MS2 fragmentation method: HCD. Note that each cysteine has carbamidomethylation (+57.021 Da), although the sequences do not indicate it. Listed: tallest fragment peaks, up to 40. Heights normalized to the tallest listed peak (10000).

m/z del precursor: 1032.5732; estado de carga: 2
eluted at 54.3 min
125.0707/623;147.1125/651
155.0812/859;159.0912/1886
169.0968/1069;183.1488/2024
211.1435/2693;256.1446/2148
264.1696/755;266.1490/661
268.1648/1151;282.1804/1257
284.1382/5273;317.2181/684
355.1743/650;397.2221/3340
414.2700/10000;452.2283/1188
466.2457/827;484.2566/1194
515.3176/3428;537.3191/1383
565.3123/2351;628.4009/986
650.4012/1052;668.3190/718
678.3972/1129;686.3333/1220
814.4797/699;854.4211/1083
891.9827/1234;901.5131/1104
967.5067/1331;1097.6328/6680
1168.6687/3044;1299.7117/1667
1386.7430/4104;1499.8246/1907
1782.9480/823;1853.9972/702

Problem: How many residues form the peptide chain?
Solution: 19 residues long.

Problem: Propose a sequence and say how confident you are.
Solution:
  LPAPWLSMAPVSWITPGLK	99%

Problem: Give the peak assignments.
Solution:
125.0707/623 [?];147.1125/651 [y1]
155.0812/859 [int(PG)];159.0912/1886 [imm. W]
169.0968/1069 [int(PA)];183.1488/2024 [a2]
211.1435/2693 [b2];256.1446/2148 [int(PW-CO)]
264.1696/755 [b3-H2O];266.1490/661 [int(PAP)]
268.1648/1151 [int(APV)];282.1804/1257 [b3]
284.1382/5273 [int(PW)];317.2181/684 [y3]
355.1743/650 [int(APW)];397.2221/3340 [int(PWL)]
414.2700/10000 [y4];452.2283/1188 [int(PAPW)]
466.2457/827 [?];484.2566/1194 [int(PWLS)]
515.3176/3428 [y5];537.3191/1383 [a5]
565.3123/2351 [b5];628.4009/986 [y6]
650.4012/1052 [a6];668.3190/718 [?]
678.3972/1129 [b6];686.3333/1220 [int(PWLSMA)]
814.4797/699 [y7];854.4211/1083 [?]
891.9827/1234 [y16^2];901.5131/1104 [y8]
967.5067/1331 [b9];1097.6328/6680 [y10]
1168.6687/3044 [y11];1299.7117/1667 [y12]
1386.7430/4104 [y13];1499.8246/1907 [y14]
1782.9480/823 [y16];1853.9972/702 [y17]

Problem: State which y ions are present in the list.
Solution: y1, y3, y4, y5, y6, y7, y8, y10, y11, y12, y13, y14, y16 and y17.

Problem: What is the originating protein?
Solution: Alpha-1B-glycoprotein (A1BG, P04217), residues 116 to 134.

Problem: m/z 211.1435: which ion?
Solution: m/z 211.1435 corresponds to b2, i.e. the first 2 residues (LP), charge 1+.

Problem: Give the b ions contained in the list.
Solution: b2, b3, b5, b6 and b9.